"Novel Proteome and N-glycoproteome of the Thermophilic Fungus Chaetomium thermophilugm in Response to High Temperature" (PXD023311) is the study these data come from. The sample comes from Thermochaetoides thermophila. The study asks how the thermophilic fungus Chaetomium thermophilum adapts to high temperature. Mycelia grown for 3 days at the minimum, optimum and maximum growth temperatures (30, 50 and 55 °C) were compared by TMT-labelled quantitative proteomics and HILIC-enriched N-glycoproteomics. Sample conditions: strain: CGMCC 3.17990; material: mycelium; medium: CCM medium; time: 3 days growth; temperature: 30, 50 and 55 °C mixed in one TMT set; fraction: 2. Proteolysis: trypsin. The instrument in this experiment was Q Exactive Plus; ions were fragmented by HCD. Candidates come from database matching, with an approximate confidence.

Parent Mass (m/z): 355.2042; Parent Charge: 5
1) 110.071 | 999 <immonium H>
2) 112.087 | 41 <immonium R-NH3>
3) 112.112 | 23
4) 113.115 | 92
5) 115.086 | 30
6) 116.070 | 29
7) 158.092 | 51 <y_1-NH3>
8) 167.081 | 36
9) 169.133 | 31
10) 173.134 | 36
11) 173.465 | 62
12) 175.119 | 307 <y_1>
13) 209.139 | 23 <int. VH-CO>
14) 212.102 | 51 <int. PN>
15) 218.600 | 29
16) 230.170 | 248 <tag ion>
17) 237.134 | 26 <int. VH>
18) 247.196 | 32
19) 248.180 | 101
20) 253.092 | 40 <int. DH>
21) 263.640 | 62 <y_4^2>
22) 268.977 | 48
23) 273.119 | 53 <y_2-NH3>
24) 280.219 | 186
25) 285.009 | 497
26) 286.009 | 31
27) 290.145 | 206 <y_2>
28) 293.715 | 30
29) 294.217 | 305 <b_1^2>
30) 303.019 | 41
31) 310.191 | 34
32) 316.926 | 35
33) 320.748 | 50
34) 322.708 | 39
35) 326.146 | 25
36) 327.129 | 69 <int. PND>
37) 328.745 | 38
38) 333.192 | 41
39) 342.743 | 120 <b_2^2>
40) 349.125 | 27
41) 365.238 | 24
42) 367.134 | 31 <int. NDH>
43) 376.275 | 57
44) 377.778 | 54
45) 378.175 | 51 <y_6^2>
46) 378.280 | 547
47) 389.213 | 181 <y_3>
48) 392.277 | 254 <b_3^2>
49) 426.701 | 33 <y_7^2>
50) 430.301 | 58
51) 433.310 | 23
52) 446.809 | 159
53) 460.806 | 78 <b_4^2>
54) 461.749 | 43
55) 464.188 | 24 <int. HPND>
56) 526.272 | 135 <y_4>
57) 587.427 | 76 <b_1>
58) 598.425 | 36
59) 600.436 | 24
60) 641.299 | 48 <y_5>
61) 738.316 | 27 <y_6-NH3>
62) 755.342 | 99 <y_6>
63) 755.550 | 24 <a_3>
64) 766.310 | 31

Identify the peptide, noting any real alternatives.
[TMT6plex]-K[TMT6plex]PVHPNDHVN[Deamidated]R (very strong, 99%)

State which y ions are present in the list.
y1, y2, y3, y4, y5, y6 and y7.

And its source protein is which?
fumarate hydratase (CTHT_0012530, G0S168, Chaetomium thermophilum), residues 201 to 211.